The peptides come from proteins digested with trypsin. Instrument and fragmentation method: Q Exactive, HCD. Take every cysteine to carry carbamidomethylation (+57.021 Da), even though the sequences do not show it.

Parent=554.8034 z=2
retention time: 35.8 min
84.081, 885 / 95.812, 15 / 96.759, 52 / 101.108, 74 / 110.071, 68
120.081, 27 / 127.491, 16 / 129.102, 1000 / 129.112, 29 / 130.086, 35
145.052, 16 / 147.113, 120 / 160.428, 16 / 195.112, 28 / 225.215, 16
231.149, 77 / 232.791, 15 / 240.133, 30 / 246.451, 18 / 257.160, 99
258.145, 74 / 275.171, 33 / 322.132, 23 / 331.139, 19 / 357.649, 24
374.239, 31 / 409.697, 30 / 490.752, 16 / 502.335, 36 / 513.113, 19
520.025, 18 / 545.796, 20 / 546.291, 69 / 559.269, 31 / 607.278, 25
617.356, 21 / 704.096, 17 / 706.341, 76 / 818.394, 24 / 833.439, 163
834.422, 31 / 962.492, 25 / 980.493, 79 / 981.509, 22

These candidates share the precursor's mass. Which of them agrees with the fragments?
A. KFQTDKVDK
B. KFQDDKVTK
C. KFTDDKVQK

Best fit: C
b and y ions matched in the spectrum: 5 for A, 5 for B and 11 for C.

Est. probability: 99%
Peak annotations: 84.081 immonium K-NH3, 101.108 a1, 120.081 immonium F, 129.102 y1-H2O, 130.086 y1-NH3, 147.113 y1, 257.160 y2-H2O, 258.145 y2-NH3, 275.171 y2, 374.239 y3, 490.752 y8 2+, 502.335 y4, 545.796 precursor-H2O 2+, 546.291 precursor-NH3 2+, 607.278 b5, 617.356 y5, 833.439 y7, 834.422 b7, 962.492 b8, 980.493 y8